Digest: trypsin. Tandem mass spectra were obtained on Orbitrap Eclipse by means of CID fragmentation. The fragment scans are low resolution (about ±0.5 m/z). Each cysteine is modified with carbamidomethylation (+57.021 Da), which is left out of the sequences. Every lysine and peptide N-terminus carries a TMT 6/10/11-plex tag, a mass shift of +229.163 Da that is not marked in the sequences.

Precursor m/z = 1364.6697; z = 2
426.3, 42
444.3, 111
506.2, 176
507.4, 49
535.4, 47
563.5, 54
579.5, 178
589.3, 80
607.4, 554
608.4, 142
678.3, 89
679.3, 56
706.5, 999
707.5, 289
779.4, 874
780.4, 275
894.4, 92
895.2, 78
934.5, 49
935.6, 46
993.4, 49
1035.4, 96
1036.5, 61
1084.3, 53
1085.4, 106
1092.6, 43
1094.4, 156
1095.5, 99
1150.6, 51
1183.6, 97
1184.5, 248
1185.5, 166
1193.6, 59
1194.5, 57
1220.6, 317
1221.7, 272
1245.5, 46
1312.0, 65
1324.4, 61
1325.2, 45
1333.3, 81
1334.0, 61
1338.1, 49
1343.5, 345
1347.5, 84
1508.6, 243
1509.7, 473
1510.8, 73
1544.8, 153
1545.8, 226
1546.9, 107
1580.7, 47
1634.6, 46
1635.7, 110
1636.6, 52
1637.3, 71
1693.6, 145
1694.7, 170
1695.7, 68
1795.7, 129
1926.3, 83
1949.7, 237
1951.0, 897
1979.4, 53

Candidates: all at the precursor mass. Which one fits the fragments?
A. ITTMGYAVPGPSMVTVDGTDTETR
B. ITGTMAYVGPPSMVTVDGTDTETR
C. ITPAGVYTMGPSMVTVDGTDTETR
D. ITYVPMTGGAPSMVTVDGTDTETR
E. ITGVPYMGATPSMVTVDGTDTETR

Pick D, ITYVPMTGGAPSMVTVDGTDTETR. Matched ions (b and y): 14 for A, 13 for B, 13 for C, 20 for D and 14 for E.

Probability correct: 0.99
Interpreted peaks: 426.3 = b2-H2O; 444.3 = b2; 506.2 = y4; 507.4 = y4 13C; 579.5 = a3; 589.3 = b3-H2O; 607.4 = b3; 608.4 = b3 13C; 678.3 = a4; 706.5 = b4 or y13(2+); 779.4 = y7; 780.4 = y7 13C; 894.4 = y8; 934.5 = b6; 993.4 = y9; 1035.4 = b7; 1036.5 = b7 13C; 1092.6 = b8; 1094.4 = y10; 1095.5 = y10 13C; 1184.5 = y23-H2O(2+); 1220.6 = b10; 1221.7 = b10 13C; 1324.4 = y12; 1325.2 = y12 13C; 1508.6 = y14; 1634.6 = b14; 1693.6 = y17; 1694.7 = y17 13C; 1949.7 = b17